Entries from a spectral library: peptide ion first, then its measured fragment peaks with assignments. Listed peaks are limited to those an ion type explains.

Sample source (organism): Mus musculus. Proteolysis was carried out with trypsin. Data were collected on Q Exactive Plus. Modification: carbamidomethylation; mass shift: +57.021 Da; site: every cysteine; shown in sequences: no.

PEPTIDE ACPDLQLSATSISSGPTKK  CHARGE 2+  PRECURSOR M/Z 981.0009
232.075|47 <b2>
326.172|43 <PDL internal>
454.230|54 <PDLQ internal>
530.330|23 <y5>
567.316|27 <PDLQL internal>
617.369|22 <y6>
685.305|16 <b6>
704.397|38 <y7>
856.965|22 <y17-NH3++>
865.464|68 <y17++>
865.973|100 <y17++ 13C>
904.506|29 <y9>
1005.562|41 <y10>
1076.596|30 <y11>
1163.633|98 <y12>
1276.714|84 <y13>
1404.776|33 <y14>
1729.938|26 <y17>
Est. probability: 99%

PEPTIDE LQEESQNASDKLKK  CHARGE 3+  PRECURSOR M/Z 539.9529
129.102|77 <y1-H2O>
130.086|23 <y1-NH3>
147.113|42 <y1>
159.076|4 <AS internal>
198.088|5 <SQ-H2O internal>
214.155|5 <a2>
216.097|12 <SQ internal>
225.124|36 <b2-NH3>
231.097|13 <EE-CO internal>
241.081|20 <EE-H2O internal>
242.150|61 <b2>
242.187|6 <KL internal>
244.130|4 <DK internal>
257.198|5 <y2-H2O>
258.109|8 <QE internal>
259.093|13 <EE internal>
275.208|24 <y2>
331.163|3 <SDK internal>
345.139|4 <ESQ internal>
371.192|7 <b3>
388.292|7 <y3>
507.785|10 <y9-NH3++>
516.388|19 <y4>
550.804|3 <y10-H2O++>
551.304|4 <y10-NH3++>
559.811|39 <y10++>
615.330|13 <y11-H2O++>
615.823|12 <y11-NH3++>
624.334|34 <y11++>
631.412|8 <y5>
679.849|41 <y12-H2O++>
680.349|45 <y12-H2O++ 13C>
688.854|100 <y12++>
718.446|29 <y6>
743.884|12 <y13-H2O++>
744.372|79 <y13-NH3++>
752.885|19 <y13++>
789.480|21 <y7>
903.527|27 <y8>
1031.585|4 <y9>
Est. probability: 99%